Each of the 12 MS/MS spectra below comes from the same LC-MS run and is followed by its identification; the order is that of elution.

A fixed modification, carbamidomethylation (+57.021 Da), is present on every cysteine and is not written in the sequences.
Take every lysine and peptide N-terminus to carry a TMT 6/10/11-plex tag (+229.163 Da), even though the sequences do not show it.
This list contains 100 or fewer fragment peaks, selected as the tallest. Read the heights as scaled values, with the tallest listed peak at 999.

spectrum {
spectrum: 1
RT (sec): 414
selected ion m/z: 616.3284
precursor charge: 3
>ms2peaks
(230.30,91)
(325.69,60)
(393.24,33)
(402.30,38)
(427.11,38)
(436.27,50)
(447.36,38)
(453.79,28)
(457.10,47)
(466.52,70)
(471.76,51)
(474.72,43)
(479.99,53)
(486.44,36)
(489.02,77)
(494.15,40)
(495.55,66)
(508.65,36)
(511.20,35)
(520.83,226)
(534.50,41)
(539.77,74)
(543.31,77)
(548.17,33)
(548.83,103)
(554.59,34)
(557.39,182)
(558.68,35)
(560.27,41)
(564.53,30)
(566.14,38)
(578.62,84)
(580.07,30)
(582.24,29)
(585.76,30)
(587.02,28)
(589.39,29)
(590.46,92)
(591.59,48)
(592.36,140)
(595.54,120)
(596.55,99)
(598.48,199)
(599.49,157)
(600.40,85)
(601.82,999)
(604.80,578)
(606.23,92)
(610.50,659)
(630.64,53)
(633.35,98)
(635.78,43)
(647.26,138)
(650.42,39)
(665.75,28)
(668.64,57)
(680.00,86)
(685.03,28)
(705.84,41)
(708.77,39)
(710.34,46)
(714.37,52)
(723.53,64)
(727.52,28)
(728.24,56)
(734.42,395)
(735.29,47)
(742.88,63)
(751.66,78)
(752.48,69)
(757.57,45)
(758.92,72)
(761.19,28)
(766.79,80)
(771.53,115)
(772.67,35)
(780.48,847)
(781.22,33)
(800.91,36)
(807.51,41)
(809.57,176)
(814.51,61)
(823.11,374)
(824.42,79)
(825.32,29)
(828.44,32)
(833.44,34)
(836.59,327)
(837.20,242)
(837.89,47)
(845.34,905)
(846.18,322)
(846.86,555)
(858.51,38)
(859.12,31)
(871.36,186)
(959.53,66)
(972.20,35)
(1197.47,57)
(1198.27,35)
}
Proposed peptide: YTRPQTHSSASGGIR (very high)
Molecular formula: C75[13C]4H128N25[15N]O25 | Cleavages seen: 11 of 14
Assigned peaks: 780.48 -> b_13 2+, 610.50 -> parent-H2O 3+, 734.42 -> y_8, 836.59 -> b_14 2+, 520.83 -> b_13 3+, 871.36 -> y_9, 557.39 -> b_7 2+, 647.26 -> y_7, 771.53 -> b_13-H2O 2+, 633.35 -> b_3-NH3, 590.46 -> y_12-H2O 2+, 680.00 -> b_10 2+, 1197.47 -> y_12, 436.27 -> y_9 2+, 735.29 -> y_8 M+1, 560.27 -> y_6, 494.15 -> b_2, 650.42 -> b_3, 402.30 -> y_4, 393.24 -> b_1

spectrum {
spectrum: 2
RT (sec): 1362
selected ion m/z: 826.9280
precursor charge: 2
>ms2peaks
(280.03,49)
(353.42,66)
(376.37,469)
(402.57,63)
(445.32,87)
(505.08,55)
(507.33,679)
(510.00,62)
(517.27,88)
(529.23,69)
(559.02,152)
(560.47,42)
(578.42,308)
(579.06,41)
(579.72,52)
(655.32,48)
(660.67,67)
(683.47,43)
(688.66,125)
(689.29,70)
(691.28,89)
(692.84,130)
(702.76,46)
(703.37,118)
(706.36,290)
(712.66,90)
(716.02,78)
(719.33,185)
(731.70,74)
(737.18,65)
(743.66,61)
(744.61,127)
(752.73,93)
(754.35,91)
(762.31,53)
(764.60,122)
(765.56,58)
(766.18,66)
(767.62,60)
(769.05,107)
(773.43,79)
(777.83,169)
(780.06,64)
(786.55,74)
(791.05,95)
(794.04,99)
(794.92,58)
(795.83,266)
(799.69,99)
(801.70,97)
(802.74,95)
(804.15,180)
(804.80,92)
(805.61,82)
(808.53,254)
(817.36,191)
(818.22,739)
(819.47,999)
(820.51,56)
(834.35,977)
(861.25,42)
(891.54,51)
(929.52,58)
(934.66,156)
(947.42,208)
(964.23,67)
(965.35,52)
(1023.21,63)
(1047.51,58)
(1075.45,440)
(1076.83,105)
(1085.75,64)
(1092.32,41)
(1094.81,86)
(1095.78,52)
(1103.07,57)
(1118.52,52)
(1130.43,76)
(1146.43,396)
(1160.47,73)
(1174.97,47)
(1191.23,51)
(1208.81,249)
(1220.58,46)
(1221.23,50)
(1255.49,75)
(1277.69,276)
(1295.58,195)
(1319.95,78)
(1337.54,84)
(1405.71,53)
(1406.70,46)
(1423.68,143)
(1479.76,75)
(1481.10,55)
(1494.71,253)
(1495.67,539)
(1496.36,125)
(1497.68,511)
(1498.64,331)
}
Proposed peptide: SQNCDLQAMK (very high)
Molecular formula: C62[13C]8H119N17[15N]2O22S2 | Cleavages seen: 7 of 9
Assigned peaks: 819.47 -> y_5, 834.35 -> b_5, 818.22 -> parent-H2O 2+, 507.33 -> y_2, 376.37 -> y_1, 1075.45 -> b_7, 1146.43 -> b_8, 578.42 -> y_3, 706.36 -> y_4, 1277.69 -> b_9, 1208.81 -> y_8, 947.42 -> b_6, 817.36 -> b_5-NH3, 719.33 -> b_4, 934.66 -> y_6, 691.28 -> a_4, 445.32 -> b_2, 689.29 -> y_4-NH3, 1047.51 -> a_7, 929.52 -> b_6-H2O, 820.51 -> y_5 M+1, 1118.52 -> a_8, 560.47 -> y_3-H2O

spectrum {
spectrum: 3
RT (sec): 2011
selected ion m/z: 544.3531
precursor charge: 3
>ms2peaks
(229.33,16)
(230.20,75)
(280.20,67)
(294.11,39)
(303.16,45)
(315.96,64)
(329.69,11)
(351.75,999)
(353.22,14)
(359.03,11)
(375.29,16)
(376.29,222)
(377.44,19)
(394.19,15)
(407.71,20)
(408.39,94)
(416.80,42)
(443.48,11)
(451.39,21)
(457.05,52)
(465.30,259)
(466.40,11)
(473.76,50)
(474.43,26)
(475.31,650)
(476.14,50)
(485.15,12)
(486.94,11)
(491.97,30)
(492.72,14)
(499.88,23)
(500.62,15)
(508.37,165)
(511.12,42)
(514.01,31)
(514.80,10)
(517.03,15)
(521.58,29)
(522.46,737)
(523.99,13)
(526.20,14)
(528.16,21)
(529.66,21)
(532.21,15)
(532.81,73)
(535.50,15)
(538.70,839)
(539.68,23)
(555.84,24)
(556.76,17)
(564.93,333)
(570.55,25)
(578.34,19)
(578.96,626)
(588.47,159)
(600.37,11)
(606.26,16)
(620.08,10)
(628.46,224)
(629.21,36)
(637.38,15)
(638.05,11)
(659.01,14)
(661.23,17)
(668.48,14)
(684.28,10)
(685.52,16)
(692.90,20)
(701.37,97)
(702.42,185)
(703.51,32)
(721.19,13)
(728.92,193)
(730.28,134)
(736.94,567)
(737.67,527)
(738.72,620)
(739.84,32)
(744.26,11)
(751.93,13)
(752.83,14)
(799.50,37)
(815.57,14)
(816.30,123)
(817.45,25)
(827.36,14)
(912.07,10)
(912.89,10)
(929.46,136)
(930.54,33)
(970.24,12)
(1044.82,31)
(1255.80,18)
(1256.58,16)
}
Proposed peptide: KDINNIVK (very high)
Molecular formula: C65[13C]12H134N15[15N]3O19 | Cleavages seen: 4 of 7
Assigned peaks: 351.75 -> y_4 2+ or b_2 2+, 538.70 -> parent-H2O 3+, 522.46 -> b_5 2+, 475.31 -> y_2, 578.96 -> b_6 2+, 465.30 -> y_6 2+ or b_4 2+, 628.46 -> b_7 2+, 376.29 -> y_1, 702.42 -> b_2 or y_4, 588.47 -> y_3, 929.46 -> y_6 or b_4, 816.30 -> y_5, 408.39 -> b_3 2+, 476.14 -> y_2 M+1, 817.45 -> y_5 M+1, 377.44 -> y_1 M+1

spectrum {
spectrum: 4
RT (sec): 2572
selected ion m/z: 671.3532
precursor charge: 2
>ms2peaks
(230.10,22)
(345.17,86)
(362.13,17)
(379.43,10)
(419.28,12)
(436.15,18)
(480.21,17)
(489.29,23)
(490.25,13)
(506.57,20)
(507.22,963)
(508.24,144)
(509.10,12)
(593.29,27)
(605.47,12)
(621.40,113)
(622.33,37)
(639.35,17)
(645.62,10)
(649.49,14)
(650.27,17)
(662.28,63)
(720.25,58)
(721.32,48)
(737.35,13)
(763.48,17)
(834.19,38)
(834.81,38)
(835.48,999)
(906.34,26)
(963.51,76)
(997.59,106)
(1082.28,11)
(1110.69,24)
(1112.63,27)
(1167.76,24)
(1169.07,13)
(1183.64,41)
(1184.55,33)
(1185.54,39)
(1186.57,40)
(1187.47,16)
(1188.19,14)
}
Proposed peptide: DYIVDAGFGR (very high)
Molecular formula: C58[13C]4H93N14[15N]O18 | Cleavages seen: 8 of 9
Assigned peaks: 835.48 -> b_5, 507.22 -> y_5, 621.40 -> b_3, 997.59 -> y_9, 345.17 -> b_1, 963.51 -> b_7, 662.28 -> parent-H2O 2+, 720.25 -> b_4, 593.29 -> a_3, 906.34 -> b_6, 1167.76 -> b_9, 1110.69 -> b_8, 489.29 -> y_5-H2O

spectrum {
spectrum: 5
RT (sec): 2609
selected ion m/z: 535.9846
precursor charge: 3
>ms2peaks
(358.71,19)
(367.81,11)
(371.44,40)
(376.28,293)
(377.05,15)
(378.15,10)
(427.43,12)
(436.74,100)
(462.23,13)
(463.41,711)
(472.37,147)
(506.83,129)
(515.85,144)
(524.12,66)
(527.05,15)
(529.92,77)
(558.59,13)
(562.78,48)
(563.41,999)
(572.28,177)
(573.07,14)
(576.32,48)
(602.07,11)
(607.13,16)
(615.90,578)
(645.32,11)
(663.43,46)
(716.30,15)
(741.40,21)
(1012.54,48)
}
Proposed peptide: AQGAIAMASISK (very high)
Molecular formula: C64[13C]8H126N16[15N]2O20S | Cleavages seen: 6 of 11
Assigned peaks: 563.41 -> b_10-H2O 2+, 463.41 -> y_2, 615.90 -> b_11 2+, 376.28 -> y_1, 572.28 -> b_10 2+, 472.37 -> b_8 2+, 515.85 -> b_9 2+, 506.83 -> b_9-H2O 2+, 436.74 -> b_7 2+, 529.92 -> parent-H2O 3+, 576.32 -> y_3, 1012.54 -> b_9-H2O, 663.43 -> y_4, 371.44 -> b_6 2+, 741.40 -> b_6

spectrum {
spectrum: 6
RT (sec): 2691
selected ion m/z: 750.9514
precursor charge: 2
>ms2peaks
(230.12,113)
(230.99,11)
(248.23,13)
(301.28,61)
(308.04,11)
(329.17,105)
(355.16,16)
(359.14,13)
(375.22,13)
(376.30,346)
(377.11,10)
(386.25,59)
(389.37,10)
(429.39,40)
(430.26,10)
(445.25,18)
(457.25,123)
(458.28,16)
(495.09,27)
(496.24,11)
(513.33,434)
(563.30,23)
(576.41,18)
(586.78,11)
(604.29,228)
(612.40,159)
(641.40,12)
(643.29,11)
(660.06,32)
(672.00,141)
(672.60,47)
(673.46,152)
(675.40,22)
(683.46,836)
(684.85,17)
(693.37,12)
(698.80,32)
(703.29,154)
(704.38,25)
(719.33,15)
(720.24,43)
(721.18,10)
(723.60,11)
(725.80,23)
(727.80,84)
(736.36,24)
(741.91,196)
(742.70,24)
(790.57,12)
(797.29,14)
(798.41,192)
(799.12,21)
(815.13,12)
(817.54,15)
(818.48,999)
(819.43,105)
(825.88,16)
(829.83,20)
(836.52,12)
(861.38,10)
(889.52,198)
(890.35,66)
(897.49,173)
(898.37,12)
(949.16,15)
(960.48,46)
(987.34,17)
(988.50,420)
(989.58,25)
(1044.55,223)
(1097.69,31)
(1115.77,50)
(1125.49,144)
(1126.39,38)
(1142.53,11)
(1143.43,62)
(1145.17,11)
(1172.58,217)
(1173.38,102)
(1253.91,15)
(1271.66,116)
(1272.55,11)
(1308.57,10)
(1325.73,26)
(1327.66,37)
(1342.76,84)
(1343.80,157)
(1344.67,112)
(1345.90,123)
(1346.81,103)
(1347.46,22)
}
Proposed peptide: VGAFVDAVHK (very high)
Molecular formula: C64[13C]8H115N15[15N]2O17 | Cleavages seen: 9 of 9
Assigned peaks: 818.48 -> b_6, 683.46 -> y_4, 513.33 -> y_2, 988.50 -> b_8, 376.30 -> y_1, 604.29 -> b_4, 1044.55 -> y_7, 1172.58 -> y_9, 889.52 -> b_7, 741.91 -> parent-H2O 2+, 798.41 -> y_5, 897.49 -> y_6, 612.40 -> y_3, 703.29 -> b_5, 1125.49 -> b_9, 457.25 -> b_3, 819.43 -> b_6 M+1, 329.17 -> b_1, 1173.38 -> y_9 M+1, 890.35 -> b_7 M+1, 301.28 -> a_1, 386.25 -> b_2, 960.48 -> a_8, 429.39 -> a_3, 1126.39 -> b_9 M+1, 704.38 -> b_5 M+1, 989.58 -> b_8 M+1, 563.30 -> b_9 2+, 675.40 -> a_5, 458.28 -> b_3 M+1, 898.37 -> y_6 M+1, 377.11 -> y_1 M+1

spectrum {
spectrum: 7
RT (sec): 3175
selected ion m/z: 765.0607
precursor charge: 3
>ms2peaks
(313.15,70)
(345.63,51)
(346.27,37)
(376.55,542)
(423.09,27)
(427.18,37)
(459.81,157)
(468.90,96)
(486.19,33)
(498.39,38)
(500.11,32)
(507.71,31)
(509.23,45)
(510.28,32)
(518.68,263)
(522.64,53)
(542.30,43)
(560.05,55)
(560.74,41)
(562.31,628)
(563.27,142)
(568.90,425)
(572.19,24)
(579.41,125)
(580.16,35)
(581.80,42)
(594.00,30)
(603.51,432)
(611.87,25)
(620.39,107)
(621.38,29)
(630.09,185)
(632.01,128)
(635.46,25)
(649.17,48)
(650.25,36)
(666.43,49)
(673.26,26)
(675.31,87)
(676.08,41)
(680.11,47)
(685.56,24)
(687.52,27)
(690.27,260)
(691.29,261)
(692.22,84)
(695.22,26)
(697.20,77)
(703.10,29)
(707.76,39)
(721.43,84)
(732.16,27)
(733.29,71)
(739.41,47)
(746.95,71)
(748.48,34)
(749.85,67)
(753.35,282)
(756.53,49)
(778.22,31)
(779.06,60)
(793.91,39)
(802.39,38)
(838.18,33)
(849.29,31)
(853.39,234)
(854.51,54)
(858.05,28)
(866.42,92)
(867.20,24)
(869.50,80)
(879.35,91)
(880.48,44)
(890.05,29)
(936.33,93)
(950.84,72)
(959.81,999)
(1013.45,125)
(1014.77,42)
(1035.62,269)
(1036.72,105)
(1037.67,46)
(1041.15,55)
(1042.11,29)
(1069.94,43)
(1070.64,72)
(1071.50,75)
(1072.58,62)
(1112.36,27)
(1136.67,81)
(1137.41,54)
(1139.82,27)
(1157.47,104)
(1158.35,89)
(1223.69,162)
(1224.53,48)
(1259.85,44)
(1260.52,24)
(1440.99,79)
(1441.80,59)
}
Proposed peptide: GYGLASTGVTSGCYQWK (very high)
Molecular formula: C97[13C]8H159N23[15N]2O30S | Cleavages seen: 13 of 16
Assigned peaks: 959.81 -> b_16 2+, 562.31 -> y_2, 376.55 -> y_1, 603.51 -> b_11-H2O 2+, 568.90 -> b_10 2+, 1035.62 -> b_9, 518.68 -> b_9 2+, 691.29 -> b_5, 690.27 -> y_3, 853.39 -> y_4, 630.09 -> y_8 2+, 1223.69 -> b_11, 459.81 -> b_8-H2O 2+, 563.27 -> y_2 M+1, 632.01 -> b_12-H2O 2+, 1013.45 -> y_5, 579.41 -> y_7 2+, 620.39 -> b_4, 1036.72 -> b_9 M+1, 1157.47 -> y_7, 468.90 -> b_8 2+, 936.33 -> b_8, 866.42 -> b_15 2+, 879.35 -> b_7, 1158.35 -> y_7 M+1, 692.22 -> b_5 M+1, 1136.67 -> b_10, 854.51 -> y_4 M+1, 1224.53 -> b_11 M+1, 880.48 -> b_7 M+1, 707.76 -> y_10 2+, 778.22 -> b_6, 621.38 -> b_4 M+1

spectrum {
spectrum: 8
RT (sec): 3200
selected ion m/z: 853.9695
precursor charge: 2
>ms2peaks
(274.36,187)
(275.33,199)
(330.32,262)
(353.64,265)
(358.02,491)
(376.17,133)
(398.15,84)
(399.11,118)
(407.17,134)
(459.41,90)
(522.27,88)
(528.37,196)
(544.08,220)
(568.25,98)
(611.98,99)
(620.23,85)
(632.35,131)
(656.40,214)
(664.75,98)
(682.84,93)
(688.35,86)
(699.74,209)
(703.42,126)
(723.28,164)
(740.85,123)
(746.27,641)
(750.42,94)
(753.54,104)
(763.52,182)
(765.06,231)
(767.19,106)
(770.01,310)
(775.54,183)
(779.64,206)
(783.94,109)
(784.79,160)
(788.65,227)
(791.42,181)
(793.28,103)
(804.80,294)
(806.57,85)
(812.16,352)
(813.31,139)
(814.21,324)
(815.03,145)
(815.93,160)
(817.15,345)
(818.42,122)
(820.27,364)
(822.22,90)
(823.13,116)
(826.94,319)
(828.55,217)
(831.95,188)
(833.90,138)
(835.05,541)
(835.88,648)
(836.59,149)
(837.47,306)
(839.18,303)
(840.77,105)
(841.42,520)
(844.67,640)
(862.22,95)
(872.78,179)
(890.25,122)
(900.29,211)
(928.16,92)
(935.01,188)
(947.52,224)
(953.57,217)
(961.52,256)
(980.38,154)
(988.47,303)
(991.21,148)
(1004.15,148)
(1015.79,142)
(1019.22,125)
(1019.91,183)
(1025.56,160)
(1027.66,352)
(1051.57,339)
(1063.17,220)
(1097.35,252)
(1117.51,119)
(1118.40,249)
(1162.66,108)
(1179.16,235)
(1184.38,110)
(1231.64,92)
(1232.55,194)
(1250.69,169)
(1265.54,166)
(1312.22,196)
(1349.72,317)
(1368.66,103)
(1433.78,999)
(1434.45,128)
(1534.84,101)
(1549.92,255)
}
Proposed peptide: QVAQAYEVLSDVR (very high)
Molecular formula: C72[13C]4H124N19[15N]O24 | Cleavages seen: 8 of 12
Assigned peaks: 1433.78 -> b_11, 844.67 -> parent-H2O 2+, 1051.57 -> y_9, 1349.72 -> y_12, 330.32 -> a_1, 656.40 -> b_4, 528.37 -> b_3, 1250.69 -> y_11, 980.38 -> y_8, 1231.64 -> b_9, 688.35 -> y_6

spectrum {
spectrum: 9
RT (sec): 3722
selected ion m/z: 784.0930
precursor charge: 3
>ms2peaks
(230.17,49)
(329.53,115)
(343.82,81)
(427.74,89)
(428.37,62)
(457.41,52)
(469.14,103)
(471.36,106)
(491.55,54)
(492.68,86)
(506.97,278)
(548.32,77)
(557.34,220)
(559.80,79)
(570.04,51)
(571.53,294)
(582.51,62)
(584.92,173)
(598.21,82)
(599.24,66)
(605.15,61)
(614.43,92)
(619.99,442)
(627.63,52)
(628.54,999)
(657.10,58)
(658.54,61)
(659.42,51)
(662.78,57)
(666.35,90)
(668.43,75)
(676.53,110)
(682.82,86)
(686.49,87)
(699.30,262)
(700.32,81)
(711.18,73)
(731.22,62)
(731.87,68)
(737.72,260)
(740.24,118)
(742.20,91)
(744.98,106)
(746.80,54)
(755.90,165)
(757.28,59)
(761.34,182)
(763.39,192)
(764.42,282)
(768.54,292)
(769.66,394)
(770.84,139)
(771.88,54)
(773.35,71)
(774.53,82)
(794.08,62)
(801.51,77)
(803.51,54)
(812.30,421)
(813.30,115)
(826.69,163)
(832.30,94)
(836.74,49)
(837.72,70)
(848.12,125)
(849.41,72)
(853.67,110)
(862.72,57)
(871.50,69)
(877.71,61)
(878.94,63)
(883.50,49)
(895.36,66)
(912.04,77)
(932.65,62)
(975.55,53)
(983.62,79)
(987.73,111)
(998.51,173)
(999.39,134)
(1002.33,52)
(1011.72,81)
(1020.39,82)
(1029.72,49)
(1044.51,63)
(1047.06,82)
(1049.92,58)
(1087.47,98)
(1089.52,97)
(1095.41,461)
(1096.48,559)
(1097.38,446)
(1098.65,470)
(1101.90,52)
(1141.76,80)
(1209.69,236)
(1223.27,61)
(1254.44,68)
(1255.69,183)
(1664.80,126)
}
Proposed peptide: VKPASAENPWLTEYMR (very high)
Molecular formula: C101[13C]8H170N24[15N]2O29S | Cleavages seen: 12 of 15
Assigned peaks: 628.54 -> b_8 2+, 1095.41 -> y_8, 812.30 -> y_6, 769.66 -> b_10 2+, 571.53 -> b_7 2+, 506.97 -> b_6 2+, 699.30 -> y_5, 1209.69 -> y_9, 1255.69 -> b_8, 998.51 -> y_7, 826.69 -> b_11 2+, 999.39 -> y_7 M+1, 1664.80 -> y_14, 813.30 -> y_6 M+1, 471.36 -> b_5 2+, 469.14 -> y_3, 427.74 -> b_4 2+, 686.49 -> b_2, 598.21 -> y_4, 343.82 -> b_2 2+, 700.32 -> y_5 M+1, 1011.72 -> y_15 2+, 1141.76 -> b_7, 548.32 -> y_8 2+, 932.65 -> b_13-H2O 2+, 658.54 -> a_2

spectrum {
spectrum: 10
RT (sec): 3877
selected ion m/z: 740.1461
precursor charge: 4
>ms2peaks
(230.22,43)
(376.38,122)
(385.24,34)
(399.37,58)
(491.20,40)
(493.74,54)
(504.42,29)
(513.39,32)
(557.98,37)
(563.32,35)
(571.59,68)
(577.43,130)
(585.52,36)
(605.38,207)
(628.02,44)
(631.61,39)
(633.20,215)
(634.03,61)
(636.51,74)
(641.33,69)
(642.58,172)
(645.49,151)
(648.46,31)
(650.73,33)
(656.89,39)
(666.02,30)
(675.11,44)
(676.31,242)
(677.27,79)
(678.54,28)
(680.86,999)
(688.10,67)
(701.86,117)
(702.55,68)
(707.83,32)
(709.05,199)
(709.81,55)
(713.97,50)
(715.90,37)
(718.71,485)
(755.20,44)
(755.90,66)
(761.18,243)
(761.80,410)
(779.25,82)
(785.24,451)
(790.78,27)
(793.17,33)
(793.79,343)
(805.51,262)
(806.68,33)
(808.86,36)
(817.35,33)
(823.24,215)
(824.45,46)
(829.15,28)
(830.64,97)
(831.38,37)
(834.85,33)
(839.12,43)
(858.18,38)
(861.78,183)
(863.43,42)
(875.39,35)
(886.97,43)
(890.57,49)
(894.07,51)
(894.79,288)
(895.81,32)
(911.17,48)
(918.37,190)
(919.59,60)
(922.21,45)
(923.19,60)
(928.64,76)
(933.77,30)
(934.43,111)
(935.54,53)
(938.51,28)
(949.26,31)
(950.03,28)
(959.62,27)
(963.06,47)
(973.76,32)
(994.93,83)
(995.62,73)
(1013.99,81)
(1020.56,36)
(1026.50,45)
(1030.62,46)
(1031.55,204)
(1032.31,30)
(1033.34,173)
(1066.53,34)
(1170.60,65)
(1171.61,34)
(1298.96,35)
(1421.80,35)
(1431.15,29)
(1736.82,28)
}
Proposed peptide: APEKEEFLAWQHDLEANDK (very high)
Molecular formula: C125[13C]12H208N29[15N]3O40 | Cleavages seen: 11 of 18
Assigned peaks: 680.86 -> b_13 3+, 718.71 -> b_14 3+, 785.24 -> b_16 3+, 761.80 -> b_15 3+, 894.79 -> b_11 2+, 805.51 -> y_5, 676.31 -> y_4, 823.24 -> b_17 3+, 605.38 -> y_3, 918.37 -> y_6, 861.78 -> b_18 3+, 1033.34 -> y_7, 642.58 -> b_12 3+, 645.49 -> b_7 2+, 376.38 -> y_1, 701.86 -> b_8 2+, 830.64 -> b_10 2+, 677.27 -> y_4 M+1, 995.62 -> b_5-H2O, 1170.60 -> y_8, 963.06 -> b_12 2+, 491.20 -> y_2, 1020.56 -> b_13 2+, 1171.61 -> y_8 M+1, 806.68 -> y_5 M+1

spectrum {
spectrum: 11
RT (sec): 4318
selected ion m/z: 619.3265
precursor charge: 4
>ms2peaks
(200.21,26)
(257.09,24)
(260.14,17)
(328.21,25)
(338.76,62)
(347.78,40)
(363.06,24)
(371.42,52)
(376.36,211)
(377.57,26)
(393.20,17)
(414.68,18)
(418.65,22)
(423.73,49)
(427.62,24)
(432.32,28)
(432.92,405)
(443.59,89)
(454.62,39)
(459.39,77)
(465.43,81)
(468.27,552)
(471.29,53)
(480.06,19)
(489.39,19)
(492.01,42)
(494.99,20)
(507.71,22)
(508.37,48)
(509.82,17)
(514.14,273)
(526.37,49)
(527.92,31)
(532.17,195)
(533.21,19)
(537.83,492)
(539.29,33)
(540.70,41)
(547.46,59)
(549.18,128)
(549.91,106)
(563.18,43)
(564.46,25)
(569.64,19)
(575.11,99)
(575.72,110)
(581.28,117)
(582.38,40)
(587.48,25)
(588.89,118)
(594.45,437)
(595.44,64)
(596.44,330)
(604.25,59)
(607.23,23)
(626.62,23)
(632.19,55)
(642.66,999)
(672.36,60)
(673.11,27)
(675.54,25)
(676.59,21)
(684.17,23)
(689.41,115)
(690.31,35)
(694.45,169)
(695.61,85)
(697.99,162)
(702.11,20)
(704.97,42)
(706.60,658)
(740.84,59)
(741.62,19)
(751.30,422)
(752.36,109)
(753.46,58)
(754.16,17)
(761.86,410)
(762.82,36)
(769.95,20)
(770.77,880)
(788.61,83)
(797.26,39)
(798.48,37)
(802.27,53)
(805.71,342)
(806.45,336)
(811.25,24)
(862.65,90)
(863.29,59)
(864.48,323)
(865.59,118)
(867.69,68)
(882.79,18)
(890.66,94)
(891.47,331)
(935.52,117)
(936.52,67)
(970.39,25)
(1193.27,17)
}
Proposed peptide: YSTIGLAQQWDQLHQLGMR (very high)
Molecular formula: C107[13C]4H173N30[15N]O31S | Cleavages seen: 10 of 18
Assigned peaks: 642.66 -> y_10 2+, 770.77 -> y_12 2+, 706.60 -> y_11 2+, 468.27 -> b_7 2+, 537.83 -> y_13 3+, 594.45 -> y_15 3+, 751.30 -> b_5, 432.92 -> b_6 2+, 805.71 -> y_13 2+, 596.44 -> b_9 2+, 864.48 -> b_6, 514.14 -> y_12 3+, 376.36 -> b_5 2+, 694.45 -> b_4, 549.18 -> y_9 2+, 865.59 -> b_6 M+1, 581.28 -> b_3, 935.52 -> b_7, 689.41 -> b_10 2+, 752.36 -> b_5 M+1, 862.65 -> y_14 2+, 695.61 -> b_4 M+1, 936.52 -> b_7 M+1, 604.25 -> y_5, 582.38 -> b_3 M+1, 393.20 -> b_1

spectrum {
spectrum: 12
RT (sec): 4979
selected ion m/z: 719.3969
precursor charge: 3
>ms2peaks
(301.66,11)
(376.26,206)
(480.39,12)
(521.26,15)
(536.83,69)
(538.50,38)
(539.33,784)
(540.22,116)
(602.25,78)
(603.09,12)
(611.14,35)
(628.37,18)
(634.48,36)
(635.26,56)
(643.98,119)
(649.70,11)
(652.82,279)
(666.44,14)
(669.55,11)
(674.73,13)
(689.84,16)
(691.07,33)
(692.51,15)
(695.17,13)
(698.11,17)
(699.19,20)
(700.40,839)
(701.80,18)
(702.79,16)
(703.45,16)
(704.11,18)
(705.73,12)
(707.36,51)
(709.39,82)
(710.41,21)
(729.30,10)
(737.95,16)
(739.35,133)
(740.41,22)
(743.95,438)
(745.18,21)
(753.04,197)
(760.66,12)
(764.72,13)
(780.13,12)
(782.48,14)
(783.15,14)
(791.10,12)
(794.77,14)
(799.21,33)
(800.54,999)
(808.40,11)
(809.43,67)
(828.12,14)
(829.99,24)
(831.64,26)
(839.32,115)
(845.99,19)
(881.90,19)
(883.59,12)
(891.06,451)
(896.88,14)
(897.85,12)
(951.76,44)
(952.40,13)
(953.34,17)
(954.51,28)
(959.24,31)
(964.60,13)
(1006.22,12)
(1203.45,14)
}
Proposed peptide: SADPEVMLMTLSLYK (very high)
Molecular formula: C91[13C]8H164N18[15N]2O28S2 | Cleavages seen: 7 of 14
Assigned peaks: 800.54 -> b_13-H2O 2+, 700.40 -> b_11-H2O 2+, 539.33 -> y_2, 891.06 -> b_14 2+, 743.95 -> b_12-H2O 2+, 652.82 -> b_10 2+, 376.26 -> y_1, 753.04 -> b_12 2+, 739.35 -> y_4, 643.98 -> b_10-H2O 2+, 540.22 -> y_2 M+1, 709.39 -> b_11 2+, 602.25 -> b_9 2+, 536.83 -> b_8 2+, 809.43 -> b_13 2+, 634.48 -> y_3-H2O, 740.41 -> y_4 M+1

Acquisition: Species in the dataset: Homo sapiens and Mus musculus. Sorted reticulocytes lysed in urea, reduced/alkylated, chloroform-methanol precipitated, Trypsin/LysC digested, TMT labeled, pooled, basic pH reversed-phase fractionated (12 fractions), nanoLC on Accucore C18, Orbitrap Lumos/Ascend with FAIMS in SPS-MS3 mode. Digested with trypsin. These are CID spectra. Fragment m/z values are accurate only to about 0.5.